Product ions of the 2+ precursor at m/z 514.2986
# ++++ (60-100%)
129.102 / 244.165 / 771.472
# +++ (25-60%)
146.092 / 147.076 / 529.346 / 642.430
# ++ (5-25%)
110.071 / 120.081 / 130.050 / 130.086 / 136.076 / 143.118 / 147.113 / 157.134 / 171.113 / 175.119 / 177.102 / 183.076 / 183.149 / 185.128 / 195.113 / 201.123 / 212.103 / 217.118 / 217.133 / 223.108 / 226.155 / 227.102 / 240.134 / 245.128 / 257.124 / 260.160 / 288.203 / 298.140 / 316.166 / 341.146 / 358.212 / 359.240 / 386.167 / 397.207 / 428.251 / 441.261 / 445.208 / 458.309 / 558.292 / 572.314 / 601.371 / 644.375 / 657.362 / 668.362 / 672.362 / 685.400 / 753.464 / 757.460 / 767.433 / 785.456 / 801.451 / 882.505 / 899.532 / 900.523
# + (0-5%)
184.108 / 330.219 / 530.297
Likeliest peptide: (cam)-AQELAVAIR
Probability correct: 0.90
Modified residues: carbamidomethylation on the N-terminus
Molecular formula: C44H78N14O14
Calculated monoisotopic mass: 1026.5822 Da
Bonds covered: 8 of 8
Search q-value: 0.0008
Organism: Bos taurus
Measured neutral mass: 1026.583 Da
Fragment annotation:
175.119  y1
257.124  b2
288.203  y2
359.240  y3
386.167  b3
441.261  y8-18(2+)
458.309  y4
529.346  y5
642.430  y6
753.464  y7-18
771.472  y7
882.505  y8-17
899.532  y8

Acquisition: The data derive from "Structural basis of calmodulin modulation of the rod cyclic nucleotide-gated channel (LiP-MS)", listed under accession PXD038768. The sample under study is from Bos taurus. Cleaved with trypsin. How were the spectra acquired? On Orbitrap Exploris 480, using HCD.